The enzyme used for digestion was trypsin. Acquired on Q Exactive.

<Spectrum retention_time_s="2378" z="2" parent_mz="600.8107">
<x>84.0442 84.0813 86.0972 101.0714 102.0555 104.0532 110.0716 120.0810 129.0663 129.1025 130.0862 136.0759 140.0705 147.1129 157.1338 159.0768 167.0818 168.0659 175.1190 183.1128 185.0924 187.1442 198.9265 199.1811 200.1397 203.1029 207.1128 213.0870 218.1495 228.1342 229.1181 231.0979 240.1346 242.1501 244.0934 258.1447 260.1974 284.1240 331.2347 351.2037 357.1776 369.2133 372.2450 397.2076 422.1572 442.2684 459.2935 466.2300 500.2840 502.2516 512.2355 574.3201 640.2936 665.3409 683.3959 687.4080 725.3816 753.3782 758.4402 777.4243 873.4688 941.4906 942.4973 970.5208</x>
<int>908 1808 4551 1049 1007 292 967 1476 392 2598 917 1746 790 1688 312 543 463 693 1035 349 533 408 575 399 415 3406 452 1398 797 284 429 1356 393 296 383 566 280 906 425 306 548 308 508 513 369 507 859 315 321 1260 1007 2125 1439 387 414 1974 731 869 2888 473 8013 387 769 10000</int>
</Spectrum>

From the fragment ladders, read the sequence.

With a charge of 2+, the precursor at m/z 600.8107 amounts to 1199.607 Da as a neutral molecule.

y ladder from the C-terminus, baseline water + proton = 19.018:
y1 147.1129: +128.0951 = K
y2 218.1495: +71.0366 = A
y3 331.2347: +113.0852 = L/I
y4 459.2935: +128.0588 = Q
y5 574.3201: +115.0266 = D
y6 687.4080: +113.0879 = L/I
y7 758.4402: +71.0322 = A
y8 873.4688: +115.0286 = D
y9 970.5208: +97.0520 = P
The whole peptide (MH+) lies 230.09 above the last y ion, matching a gap that fits E + T, or M + V (order open)

So far the sequence reads (230.09 Da)PDALDQLAK, with masses in place of the unread parts. Each L may be isoleucine.

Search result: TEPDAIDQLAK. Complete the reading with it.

- TE: calculated 230.090, observed 230.09
Its calculated mass is 1199.603 Da, and the precursor gives 1199.607.

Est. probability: 99%
Peak annotations:
ion	m/z
y1	147.11
y2	218.15
y3	331.23
y4	459.29
y5	574.32
y6	687.41
y7	758.44
y8	873.47
y9	970.52
b2	231.10
y1-H2O	129.10
y1-NH3	130.09
y2-H2O	200.14
y4-NH3	442.27
b2-H2O	213.09
a2	203.10
internal ID	229.12
internal QL	242.15
internal DQ	244.09
internal PDA	284.12
internal IDQ	357.18
internal PDAI	397.21
internal PDAID	512.24
internal PDAIDQ	640.29
imm(E-H2O)	84.04
imm(K-NH3)	84.08
imm(L/I)	86.10
imm(Q)	101.07
imm(E)	102.06